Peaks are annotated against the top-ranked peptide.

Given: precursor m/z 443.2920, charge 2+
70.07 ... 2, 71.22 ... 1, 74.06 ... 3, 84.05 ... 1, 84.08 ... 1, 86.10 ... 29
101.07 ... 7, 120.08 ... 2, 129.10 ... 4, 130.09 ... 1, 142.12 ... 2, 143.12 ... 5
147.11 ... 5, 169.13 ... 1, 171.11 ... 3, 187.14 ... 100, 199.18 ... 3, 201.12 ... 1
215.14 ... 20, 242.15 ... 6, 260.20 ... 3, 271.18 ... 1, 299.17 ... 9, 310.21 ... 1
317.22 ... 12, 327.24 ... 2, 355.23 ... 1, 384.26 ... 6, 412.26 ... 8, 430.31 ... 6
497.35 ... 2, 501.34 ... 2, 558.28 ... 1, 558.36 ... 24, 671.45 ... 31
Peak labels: [(74.06, "a1"), (84.08, "K-NH3 immonium"), (86.10, "L/I immonium"), (129.10, "y1-H2O"), (130.09, "y1-NH3"), (143.12, "int. IG-CO"), (147.11, "y1"), (171.11, "int. IG"), (187.14, "a2"), (215.14, "b2"), (242.15, "int. IGA"), (260.20, "y2"), (271.18, "y6-NH3++"), (299.17, "int. GAIG"), (310.21, "b3-H2O"), (317.22, "y3"), (430.31, "y4"), (501.34, "y5"), (558.36, "y6"), (671.45, "y7")]
Peptide call: TLIGAIGLK (confidence 99%)
Intensity explained: 88%
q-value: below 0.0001
Organism: Verticillium dahliae
Measured neutral mass: 884.569 Da

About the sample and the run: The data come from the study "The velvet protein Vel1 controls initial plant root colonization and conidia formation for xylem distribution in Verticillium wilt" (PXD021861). The material is from Verticillium dahliae JR2. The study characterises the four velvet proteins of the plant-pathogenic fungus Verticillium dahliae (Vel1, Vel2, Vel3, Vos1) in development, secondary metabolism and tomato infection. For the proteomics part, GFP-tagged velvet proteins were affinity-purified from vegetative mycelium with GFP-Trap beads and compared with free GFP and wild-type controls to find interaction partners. Sample details: strain: JR2; material: mycelium; medium: potato dextrose medium; time: 72 h growth; extract: GFP-Trap affinity pull-down. Digestion: trypsin. These spectra were measured on Q Exactive HF. The software merged each recognised isotope cluster into one peak at charge 1.